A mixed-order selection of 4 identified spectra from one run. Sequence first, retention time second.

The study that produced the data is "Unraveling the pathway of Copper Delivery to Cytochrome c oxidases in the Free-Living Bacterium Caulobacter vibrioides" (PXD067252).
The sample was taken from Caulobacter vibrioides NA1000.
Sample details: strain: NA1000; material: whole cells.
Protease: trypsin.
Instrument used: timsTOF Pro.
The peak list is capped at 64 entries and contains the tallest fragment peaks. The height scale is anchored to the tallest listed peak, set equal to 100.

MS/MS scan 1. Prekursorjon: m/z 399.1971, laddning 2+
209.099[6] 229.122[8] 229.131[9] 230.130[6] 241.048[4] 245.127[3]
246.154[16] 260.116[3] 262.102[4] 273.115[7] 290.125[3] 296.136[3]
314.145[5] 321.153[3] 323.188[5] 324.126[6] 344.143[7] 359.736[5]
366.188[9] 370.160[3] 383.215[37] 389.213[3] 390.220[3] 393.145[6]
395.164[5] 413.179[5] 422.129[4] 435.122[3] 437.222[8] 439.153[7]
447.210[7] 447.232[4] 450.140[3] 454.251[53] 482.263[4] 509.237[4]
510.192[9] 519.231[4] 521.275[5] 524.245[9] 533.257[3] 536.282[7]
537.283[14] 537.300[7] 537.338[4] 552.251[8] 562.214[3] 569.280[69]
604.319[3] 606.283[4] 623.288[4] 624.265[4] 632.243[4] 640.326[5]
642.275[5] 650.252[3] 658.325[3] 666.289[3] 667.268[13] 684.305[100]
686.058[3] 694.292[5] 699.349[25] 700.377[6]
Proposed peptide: LDDAHAR
Estimated confidence: very high
What each peak is: 684.305 (y6); 569.280 (y5); 454.251 (y4); 383.215 (y3); 246.154 (y2); 667.268 (y6-NH3); 229.131 (y2-NH3); 366.188 (y3-NH3); 524.245 (a5); 229.122 (b2); 552.251 (b5); 437.222 (y4-NH3); 344.143 (b3); 623.288 (b6); 666.289 (y6-H2O)
RT: 24.4 min

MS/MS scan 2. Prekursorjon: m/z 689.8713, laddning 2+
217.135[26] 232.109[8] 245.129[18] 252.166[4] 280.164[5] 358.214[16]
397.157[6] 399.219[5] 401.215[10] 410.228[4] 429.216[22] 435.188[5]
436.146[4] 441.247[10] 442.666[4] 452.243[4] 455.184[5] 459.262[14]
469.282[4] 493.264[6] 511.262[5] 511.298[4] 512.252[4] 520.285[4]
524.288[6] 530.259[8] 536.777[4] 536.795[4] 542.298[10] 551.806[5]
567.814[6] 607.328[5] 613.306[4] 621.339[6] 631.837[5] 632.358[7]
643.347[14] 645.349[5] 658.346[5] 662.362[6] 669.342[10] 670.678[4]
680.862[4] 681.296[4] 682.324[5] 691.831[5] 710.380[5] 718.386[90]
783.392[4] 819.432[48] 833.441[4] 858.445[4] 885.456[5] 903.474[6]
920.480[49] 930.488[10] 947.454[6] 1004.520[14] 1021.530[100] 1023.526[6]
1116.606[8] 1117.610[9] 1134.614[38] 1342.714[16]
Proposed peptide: MLITTTPFIEGR
Estimated confidence: very high
What each peak is: 1021.530 (y9); 718.386 (y6); 920.480 (y8); 819.432 (y7); 1134.614 (y10); 217.135 (a2); 245.129 (b2); 358.214 (b3); 459.262 (b4); 643.347 (b6-H2O); 401.215 (y7-H2O^2+); 542.298 (b5-H2O); 441.247 (b4-H2O); 1117.610 (y10-H2O isotope); 1116.606 (y10-H2O); 567.814 (y10^2+); 621.339 (y5); 511.262 (y9^2+); 680.862 (precursor-H2O^2+)
RT: 39.9 min

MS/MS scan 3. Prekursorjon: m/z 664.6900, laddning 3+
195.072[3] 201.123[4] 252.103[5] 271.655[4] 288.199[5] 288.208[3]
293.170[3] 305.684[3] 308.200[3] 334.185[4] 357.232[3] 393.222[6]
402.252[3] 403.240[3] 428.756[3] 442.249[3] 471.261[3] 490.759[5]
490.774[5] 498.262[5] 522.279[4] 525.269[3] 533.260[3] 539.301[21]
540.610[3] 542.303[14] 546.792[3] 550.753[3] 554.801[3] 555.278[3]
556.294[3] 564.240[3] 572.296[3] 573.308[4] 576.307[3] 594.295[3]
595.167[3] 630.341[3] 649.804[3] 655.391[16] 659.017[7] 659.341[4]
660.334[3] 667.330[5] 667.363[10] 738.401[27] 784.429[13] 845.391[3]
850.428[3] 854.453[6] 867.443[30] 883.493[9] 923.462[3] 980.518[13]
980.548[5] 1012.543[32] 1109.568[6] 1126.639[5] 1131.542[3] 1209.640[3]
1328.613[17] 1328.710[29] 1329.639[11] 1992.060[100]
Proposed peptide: RTVNALEVELQ(deam)AQHNLR
Estimated confidence: very high
What each peak is: 1992.060 (precursor); 1012.543 (b9); 867.443 (y7); 738.401 (y6); 539.301 (y4); 655.391 (b6); 542.303 (b5); 784.429 (b7); 980.518 (y8); 667.363 (y5); 883.493 (b8); 659.017 (precursor-NH3^3+); 1109.568 (y9); 288.199 (y2); 498.262 (b9-NH3^2+); 490.774 (y8^2+); 334.185 (y5^2+); 201.123 (internal-TV); 271.655 (b5^2+); 522.279 (y4-NH3); 525.269 (b5-NH3); 471.261 (b4); 554.801 (b10-NH3^2+); 660.334 (y11-H2O^2+); 442.249 (b8^2+); 555.278 (y9^2+); 402.252 (y3); 850.428 (y7-NH3)
RT: 34.2 min

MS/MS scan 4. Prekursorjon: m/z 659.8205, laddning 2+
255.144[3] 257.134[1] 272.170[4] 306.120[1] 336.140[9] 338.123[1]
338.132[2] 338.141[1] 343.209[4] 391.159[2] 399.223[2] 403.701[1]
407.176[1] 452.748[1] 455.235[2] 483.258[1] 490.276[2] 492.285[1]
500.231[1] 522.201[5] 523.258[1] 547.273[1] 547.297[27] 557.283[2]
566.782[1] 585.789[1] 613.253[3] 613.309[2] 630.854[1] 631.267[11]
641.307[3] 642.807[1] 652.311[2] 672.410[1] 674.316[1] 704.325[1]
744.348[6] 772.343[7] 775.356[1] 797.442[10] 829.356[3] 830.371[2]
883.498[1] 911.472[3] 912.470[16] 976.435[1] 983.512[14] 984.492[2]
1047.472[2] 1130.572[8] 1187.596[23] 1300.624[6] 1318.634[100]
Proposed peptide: MGFADHLGFAPR
Estimated confidence: very high
What each peak is: 1318.634 (precursor); 547.297 (y5); 1187.596 (y11); 912.470 (y8); 983.512 (y9); 797.442 (y7); 336.140 (b3); 1130.572 (y10); 772.343 (b7); 744.348 (a7); 522.201 (b5); 343.209 (y3); 272.170 (y2); 255.144 (y2-NH3); 829.356 (b8); 490.276 (y4); 391.159 (internal-GFAD); 1047.472 (b10); 399.223 (y7^2+); 557.283 (y10-NH3^2+); 483.258 (y9-H2O^2+); 407.176 (b4); 585.789 (y11-NH3^2+); 976.435 (b9)
RT: 39.9 min